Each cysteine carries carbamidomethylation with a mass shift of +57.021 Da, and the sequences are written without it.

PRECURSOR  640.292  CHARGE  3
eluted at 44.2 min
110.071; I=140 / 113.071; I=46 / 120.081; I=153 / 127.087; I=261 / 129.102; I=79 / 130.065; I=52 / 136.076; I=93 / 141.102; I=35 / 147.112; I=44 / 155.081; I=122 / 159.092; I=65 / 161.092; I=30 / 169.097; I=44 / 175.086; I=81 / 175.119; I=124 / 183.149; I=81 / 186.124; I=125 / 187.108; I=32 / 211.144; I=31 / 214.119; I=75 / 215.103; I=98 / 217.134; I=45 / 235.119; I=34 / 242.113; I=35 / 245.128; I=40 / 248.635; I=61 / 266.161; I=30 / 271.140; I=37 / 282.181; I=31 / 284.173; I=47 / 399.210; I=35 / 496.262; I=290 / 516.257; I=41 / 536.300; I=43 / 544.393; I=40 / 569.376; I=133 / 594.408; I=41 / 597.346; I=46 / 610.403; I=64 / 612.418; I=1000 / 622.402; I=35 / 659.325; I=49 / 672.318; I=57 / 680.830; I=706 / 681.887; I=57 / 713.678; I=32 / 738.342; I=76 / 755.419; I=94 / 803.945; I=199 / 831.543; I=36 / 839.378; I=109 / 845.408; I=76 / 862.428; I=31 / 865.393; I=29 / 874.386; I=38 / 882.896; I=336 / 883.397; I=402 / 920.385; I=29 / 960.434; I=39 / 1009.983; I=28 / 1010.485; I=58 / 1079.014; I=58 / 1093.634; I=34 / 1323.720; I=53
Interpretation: GPSW[Oxidation]DPFRDWYPHSR (confidence 90%)
Elemental formula: C89H115N25O24; Calculated mass: 1917.8547 Da; Species: Homo sapiens; Precursor neutral mass: 1917.854 Da
Ions assigned:
* 175.119 = y1 +R
* 399.210 = y3 +HS
* 496.262 = y4 +P
* 248.635 = y4(2+)
* 659.325 = y5 +Y
* 845.408 = y6 +W
* 960.434 = y7 +D
* 680.830 = y10(2+) +PFR
* 738.342 = y11(2+) +D
* 839.378 = y12(2+) +W[Oxidation]
* 882.896 = y13(2+) +S
* 155.081 = b2 +GP
* 242.113 = b3 +S
* 672.318 = y10-NH3(2+)
* 874.386 = y13-NH3(2+)
* 127.087 = a2
* 214.119 = a3
* 217.134 = PF-CO internal
* 235.119 = PH internal
* 245.128 = PF internal
* 516.257 = DPFR internal
* 865.393 = PFRDWY internal
* 110.071 = H immonium
* 120.081 = F immonium
* 136.076 = Y immonium
* 159.092 = W immonium
* 883.397 = y13(2+) 13C

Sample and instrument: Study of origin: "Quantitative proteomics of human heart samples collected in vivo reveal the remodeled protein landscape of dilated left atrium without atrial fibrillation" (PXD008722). The specimen is from Homo sapiens. Proteins were subjected to digestion with trypsin. Recorded with HCD fragmentation (instrument: Q Exactive).